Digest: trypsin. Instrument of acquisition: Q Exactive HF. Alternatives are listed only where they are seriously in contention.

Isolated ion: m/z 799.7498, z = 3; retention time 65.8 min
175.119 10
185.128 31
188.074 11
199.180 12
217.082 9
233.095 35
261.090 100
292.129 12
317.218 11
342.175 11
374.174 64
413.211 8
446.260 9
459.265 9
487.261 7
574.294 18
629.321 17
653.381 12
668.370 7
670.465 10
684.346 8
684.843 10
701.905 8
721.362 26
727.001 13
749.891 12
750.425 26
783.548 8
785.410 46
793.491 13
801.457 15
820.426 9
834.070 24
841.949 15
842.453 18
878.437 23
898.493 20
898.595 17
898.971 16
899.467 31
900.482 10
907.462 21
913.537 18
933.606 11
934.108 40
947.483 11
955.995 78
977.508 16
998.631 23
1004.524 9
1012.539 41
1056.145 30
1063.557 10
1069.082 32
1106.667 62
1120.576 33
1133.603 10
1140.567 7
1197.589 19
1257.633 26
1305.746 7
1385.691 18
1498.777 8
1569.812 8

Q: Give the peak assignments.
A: [(175.119, "y1"), (185.128, "internal IA"), (233.095, "a2"), (261.090, "b2"), (342.175, "internal INN"), (374.174, "b3"), (413.211, "internal NNIA"), (459.265, "a4"), (487.261, "b4"), (574.294, "y6"), (629.321, "y13²⁺"), (684.346, "y14-H2O²⁺"), (684.843, "y14-NH3²⁺"), (721.362, "y7"), (749.891, "y15²⁺"), (785.410, "y16²⁺"), (820.426, "y8"), (841.949, "y17²⁺"), (842.453, "y17²⁺ M+1"), (898.971, "y18²⁺"), (899.467, "b8"), (907.462, "y9"), (947.483, "y19-NH3²⁺"), (955.995, "y19²⁺"), (1063.557, "y11"), (1069.082, "y21²⁺"), (1120.576, "y12"), (1133.603, "y22²⁺"), (1257.633, "y13"), (1385.691, "y14"), (1498.777, "y15"), (1569.812, "y16")]

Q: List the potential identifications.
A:
1. MELINNIAIQHGGVSVFGGVGER 99%

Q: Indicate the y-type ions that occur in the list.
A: y1, y6, y7, y8, y9, y11, y12, y13, y14, y15, y16, y17, y18, y19, y21 and y22.